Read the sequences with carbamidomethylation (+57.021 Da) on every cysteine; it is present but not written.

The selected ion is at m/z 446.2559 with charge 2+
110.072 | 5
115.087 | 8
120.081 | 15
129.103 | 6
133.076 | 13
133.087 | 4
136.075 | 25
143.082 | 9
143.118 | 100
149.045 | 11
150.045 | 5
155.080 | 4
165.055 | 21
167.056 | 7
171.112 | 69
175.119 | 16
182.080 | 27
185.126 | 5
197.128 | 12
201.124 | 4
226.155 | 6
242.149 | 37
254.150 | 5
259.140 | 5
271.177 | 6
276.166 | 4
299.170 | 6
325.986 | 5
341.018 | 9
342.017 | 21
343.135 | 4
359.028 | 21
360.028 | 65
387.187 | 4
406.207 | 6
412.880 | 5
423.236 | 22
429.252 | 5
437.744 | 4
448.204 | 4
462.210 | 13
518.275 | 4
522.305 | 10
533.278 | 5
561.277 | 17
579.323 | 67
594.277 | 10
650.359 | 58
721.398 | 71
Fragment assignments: y1 +R = 175.119, y2 +T = 276.166, y3 +F = 423.236, y4 +V = 522.305, y5 +G = 579.323, y6 +A = 650.359, y7 +A = 721.398, b2 +GL = 171.112, b3 +A = 242.149, y2-NH3 = 259.140, y3-NH3 = 406.207, a2 = 143.118, precursor-NH3^2+ = 437.744, internal AA-CO = 115.087, internal AA = 143.082, internal LA = 185.126, internal AAGV = 299.170, imm(F) = 120.081
Possible peptides:
1. GLAAGVFTR [very high]
Molecular formula: C40H66N12O11 | Mass error: -0.2 ppm | Organism: Homo sapiens | Precursor neutral mass: 890.497 Da | Order not shown by the fragments: G1-L2

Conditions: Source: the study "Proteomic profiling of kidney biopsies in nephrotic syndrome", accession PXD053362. The sample under study is from Homo sapiens. The sample: material: laser-microdissected kidney biopsy tissue (FFPE); clinical group: idiopathic nephrotic syndrome. The protein sample was treated with trypsin for digestion. Mass spectrometer: Orbitrap Exploris 480. Fragmentation method: HCD.